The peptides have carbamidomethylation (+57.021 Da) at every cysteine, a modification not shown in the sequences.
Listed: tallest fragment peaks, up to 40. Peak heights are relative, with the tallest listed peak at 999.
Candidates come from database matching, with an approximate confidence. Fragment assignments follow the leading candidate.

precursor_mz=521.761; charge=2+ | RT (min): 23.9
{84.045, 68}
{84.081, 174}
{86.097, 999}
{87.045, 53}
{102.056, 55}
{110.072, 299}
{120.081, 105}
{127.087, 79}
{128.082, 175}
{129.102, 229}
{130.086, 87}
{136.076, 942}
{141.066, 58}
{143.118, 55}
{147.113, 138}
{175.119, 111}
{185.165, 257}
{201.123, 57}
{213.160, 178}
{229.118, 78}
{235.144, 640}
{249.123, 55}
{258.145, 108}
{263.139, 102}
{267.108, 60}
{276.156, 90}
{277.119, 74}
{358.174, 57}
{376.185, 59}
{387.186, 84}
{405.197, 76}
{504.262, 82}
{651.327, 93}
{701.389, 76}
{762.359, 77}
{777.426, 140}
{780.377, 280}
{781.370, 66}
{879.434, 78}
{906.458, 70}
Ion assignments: y1 +K 147.113; y2 +E 276.156; y3 +E 405.197; y4 +V 504.262; y5 +F 651.327; y6 +E 780.377; y7 +V 879.434; b2 +YV 263.139; y1-H2O 129.102; y1-NH3 130.086; y2-H2O 258.145; y3-H2O 387.186; y6-H2O 762.359; a2 235.144; internal-VE-CO 201.123; internal-VE 229.118; internal-EF-CO 249.123; internal-EF 277.119; internal-VEF-H2O 358.174; internal-VEF 376.185; imm. E-H2O 84.045; imm. K-NH3 84.081; imm. E 102.056; imm. F 120.081; imm. Y 136.076
Interpretation: YVEFVEEK
Estimated confidence: high, 99%
Mods: none
Molecular formula: C49H71N9O16
Backbone bonds with an ion: 7 of 7
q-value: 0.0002

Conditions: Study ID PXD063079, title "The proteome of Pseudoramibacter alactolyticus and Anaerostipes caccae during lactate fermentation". The study's record names Anaerostipes caccae and Pseudoramibacter alactolyticus. Conditions of this sample: material: cells; time: mid-exponential phase. Digestion enzyme: trypsin. Fragmentation was carried out by HCD, with Q Exactive as the instrument.